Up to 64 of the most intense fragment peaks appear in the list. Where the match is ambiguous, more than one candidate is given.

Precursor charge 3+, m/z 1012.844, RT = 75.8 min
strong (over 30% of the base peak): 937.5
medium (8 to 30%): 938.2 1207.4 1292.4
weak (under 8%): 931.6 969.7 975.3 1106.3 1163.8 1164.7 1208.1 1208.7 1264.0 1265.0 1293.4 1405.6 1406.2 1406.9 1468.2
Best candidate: LNPEGISDEELLEYAAIAEVNSNHPIAK
Estimated confidence: 0.60
Observed mass: 3035.510 Da
Peak identities: 937.5 y26+++ or b9-H2O, 1163.8 y21++, 1207.4 y22++, 1264.0 y23++, 1292.4 y24++, 1405.6 y26++

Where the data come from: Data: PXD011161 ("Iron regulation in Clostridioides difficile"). The sample was prepared from Clostridioides difficile 050-P50-2011. Sample details: material: cells (cytoplasmic proteome); genotype: wild type; treatment: low iron; dose: 0.2 µM iron; time: exponential growth phase; medium: Clostridium difficile minimal medium (CDMM). Protease: trypsin. Spectra were acquired by CID fragmentation; the instrument was LTQ Orbitrap Elite. Fragment m/z values are accurate only to about 0.5.